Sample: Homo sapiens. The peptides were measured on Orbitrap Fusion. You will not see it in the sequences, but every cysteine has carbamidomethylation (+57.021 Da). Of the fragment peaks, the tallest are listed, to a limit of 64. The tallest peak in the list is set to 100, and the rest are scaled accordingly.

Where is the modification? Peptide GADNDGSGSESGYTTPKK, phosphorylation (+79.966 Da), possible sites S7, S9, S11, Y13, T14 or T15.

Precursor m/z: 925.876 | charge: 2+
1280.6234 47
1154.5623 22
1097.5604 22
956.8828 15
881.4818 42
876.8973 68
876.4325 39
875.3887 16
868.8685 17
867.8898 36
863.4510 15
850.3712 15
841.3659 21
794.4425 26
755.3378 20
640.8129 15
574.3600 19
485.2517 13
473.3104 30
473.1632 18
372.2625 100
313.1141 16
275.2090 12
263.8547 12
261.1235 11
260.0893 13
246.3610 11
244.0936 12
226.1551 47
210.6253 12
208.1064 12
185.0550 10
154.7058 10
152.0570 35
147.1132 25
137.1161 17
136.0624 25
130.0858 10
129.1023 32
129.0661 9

S7, not S9, is consistent with y10 at 1097.5604 and y11 at 1154.5623. y8 at 881.4818, y10 at 1097.5604 and y11 at 1154.5623 can be explained by S7 but not by S11. Placement on S7 fits y7 at 794.4425, y8 at 881.4818 and y10 at 1097.5604; placement on Y13 does not. The site of modification is S7; the peptide is GADNDGS(ph)GSESGYTTPKK.

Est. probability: 98%
Ion assignments: y1 (147.1132); y2 (275.2090); y3 (372.2625); y4 (473.3104); y5 (574.3600); y7 (794.4425); y8 (881.4818); y10 (1097.5604); y11 (1154.5623); b2 (129.0661); b3 (244.0936); b5 (473.1632); y1-H2O (129.1023); y1-NH3 (130.0858); y13-H3PO4 (1280.6234); y13-H3PO4^2 (640.8129); y15-H3PO4^2 (755.3378); parent-H3PO4^2 (876.8973); int(PK) (226.1551)